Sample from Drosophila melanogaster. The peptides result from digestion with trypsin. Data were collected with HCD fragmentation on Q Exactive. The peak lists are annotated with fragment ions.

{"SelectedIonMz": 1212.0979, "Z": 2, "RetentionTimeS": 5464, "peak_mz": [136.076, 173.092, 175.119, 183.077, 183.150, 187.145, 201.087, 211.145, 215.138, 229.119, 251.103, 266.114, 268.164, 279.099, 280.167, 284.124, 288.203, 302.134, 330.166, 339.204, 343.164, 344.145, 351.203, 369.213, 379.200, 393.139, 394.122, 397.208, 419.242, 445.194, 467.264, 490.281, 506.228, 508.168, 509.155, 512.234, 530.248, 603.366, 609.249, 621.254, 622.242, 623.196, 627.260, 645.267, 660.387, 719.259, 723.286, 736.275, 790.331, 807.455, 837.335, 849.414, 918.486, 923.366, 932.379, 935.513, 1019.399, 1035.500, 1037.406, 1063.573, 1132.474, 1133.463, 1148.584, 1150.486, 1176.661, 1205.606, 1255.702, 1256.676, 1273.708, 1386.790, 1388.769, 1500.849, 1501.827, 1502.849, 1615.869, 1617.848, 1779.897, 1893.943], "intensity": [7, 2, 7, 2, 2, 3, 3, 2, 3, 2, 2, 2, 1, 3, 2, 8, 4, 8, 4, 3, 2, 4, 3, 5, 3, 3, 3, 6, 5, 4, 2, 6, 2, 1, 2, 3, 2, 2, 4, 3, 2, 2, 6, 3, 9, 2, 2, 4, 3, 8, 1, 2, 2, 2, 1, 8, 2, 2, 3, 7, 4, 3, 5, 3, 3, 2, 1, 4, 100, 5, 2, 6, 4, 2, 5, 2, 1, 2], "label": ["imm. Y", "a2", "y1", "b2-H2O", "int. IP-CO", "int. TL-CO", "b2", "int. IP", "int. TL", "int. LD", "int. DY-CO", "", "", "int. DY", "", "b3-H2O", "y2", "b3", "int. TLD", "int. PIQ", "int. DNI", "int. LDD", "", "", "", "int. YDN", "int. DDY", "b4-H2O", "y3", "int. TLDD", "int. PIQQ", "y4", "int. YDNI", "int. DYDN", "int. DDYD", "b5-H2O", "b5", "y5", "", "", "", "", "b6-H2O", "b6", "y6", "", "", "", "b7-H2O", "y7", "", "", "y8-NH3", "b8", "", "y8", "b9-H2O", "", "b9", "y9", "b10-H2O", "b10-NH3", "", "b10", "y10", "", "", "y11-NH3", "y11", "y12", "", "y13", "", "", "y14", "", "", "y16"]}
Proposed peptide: EATLDDYDNIPIQQFGLAMLR
Match confidence: very high, 99%
Mods: none
Formula: C107H167N27O35S
Taxon: Drosophila melanogaster
Precursor neutral mass: 2422.181 Da